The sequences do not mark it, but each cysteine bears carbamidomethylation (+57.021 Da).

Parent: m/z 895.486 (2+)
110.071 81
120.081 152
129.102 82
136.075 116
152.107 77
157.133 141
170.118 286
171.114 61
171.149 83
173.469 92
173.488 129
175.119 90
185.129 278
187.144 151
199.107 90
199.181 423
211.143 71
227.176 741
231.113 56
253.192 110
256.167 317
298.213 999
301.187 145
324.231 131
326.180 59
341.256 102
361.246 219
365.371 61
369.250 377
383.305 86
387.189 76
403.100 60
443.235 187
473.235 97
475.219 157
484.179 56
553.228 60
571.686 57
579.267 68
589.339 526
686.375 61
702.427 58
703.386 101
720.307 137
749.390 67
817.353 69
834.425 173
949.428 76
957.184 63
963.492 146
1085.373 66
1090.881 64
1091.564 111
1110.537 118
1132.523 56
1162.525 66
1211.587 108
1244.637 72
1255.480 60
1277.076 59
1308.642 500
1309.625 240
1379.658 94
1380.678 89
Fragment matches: imm(F) at 120.081; y(1)-H2O at 129.102; int LA-CO at 157.133; int PT-CO at 171.114; int LA at 185.129; int PT at 199.107; a(2) at 199.181; b(2) at 227.176; int ALA at 256.167; b(3) at 298.213; y(2) at 361.246; int LALA at 369.250; int PMK[hydroxyisobutyryl] at 443.235; y(7)-H2O(2+) at 473.235; int PTFE at 475.219; y(4) at 589.339; y(5) at 703.386; int PTFEMN at 720.307; y(6) at 834.425; y(8) at 1110.537; y(9) at 1211.587; y(10) at 1308.642; y(11) at 1379.658
Possible peptides:
1) ILALAPTFEMNPMK[hydroxyisobutyryl]K - 0.85
Chemical formula: C82H136N18O22S2; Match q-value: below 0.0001; Protein match: Contactin-1 (Cntn1, P12960); Location: 408-422; Species: Mus musculus

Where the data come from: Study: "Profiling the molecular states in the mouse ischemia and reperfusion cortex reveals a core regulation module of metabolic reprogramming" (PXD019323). Organism(s): Mus musculus. The study examines how lactate accumulating during the ischemia stage of ischemic stroke affects brain injury through protein lysine lactylation. Label-free proteome and lactylproteome profiling compared mouse ischemic cortex from sham mice, mice after 6 h ischemia, and mice after 1.5 h ischemia plus 24 h reperfusion, with three replicates per group. Digestion of the proteins employed trypsin. The peptide ions were fragmented by HCD; the mass spectrometer was Q Exactive Plus.